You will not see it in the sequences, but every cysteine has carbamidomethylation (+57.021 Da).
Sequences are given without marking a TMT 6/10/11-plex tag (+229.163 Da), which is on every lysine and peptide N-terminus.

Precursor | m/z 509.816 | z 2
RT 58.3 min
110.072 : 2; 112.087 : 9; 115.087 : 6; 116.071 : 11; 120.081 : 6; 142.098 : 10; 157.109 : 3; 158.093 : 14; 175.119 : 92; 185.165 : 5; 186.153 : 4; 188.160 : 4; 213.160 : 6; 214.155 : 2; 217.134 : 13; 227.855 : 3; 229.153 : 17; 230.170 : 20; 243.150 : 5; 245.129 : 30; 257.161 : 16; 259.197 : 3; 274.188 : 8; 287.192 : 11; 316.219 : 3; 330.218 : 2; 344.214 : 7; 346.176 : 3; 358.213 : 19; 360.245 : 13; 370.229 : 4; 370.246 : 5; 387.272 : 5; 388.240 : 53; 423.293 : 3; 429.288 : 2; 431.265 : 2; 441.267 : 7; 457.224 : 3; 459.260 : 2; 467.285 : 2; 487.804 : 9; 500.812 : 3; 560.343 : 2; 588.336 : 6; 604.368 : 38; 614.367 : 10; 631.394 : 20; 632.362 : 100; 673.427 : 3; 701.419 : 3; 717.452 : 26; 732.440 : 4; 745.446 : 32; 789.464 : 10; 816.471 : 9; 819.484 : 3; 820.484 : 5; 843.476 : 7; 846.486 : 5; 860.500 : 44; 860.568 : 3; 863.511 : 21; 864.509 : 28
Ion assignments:
* 175.119 = y1 +R
* 274.188 = y2 +V
* 387.272 = y3 +I
* 631.394 = y5 +PF
* 732.440 = y6 +T
* 287.192 = b1 +G
* 388.240 = b2 +T
* 632.362 = b4 +PF
* 745.446 = b5 +I
* 157.109 = y1-H2O
* 158.093 = y1-NH3
* 257.161 = y2-NH3
* 370.246 = y3-NH3
* 614.367 = y5-NH3
* 358.213 = y6-NH3(2+)
* 370.229 = b2-H2O
* 467.285 = b3-H2O
* 259.197 = a1
* 360.245 = a2
* 604.368 = a4
* 717.452 = a5
* 500.812 = p-H2O(2+)
* 185.165 = internal-IV-CO
* 213.160 = internal-IV
* 217.134 = internal-PF-CO
* 245.129 = internal-PF
* 346.176 = internal-TPF
* 459.260 = internal-TPFI
* 112.087 = imm(R-NH3)
* 120.081 = imm(F)
* 230.170 = cleaved tag
Rank 1: GTPFIVR
How sure: 0.95
Molecular formula: C45[13C]4H80N11[15N]O11; Theoretical neutral mass: 1017.6174 Da; Matched intensity: 70%; Protein match: GM08665p (l(2)k14505, Q8T3M6); Protein positions: 67-73; Observed mass: 1017.617 Da; Order not shown by the fragments: P3-F4

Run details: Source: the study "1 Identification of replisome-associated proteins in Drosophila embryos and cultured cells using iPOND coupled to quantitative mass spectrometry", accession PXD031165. The biological material was derived from Drosophila melanogaster. Recorded for this sample: extract: iPOND streptavidin pull-down of EdU-labelled nascent chromatin; multiplexed conditions: EdU pulse and thymidine chase replicates. Proteolysis: trypsin. Acquired with HCD fragmentation.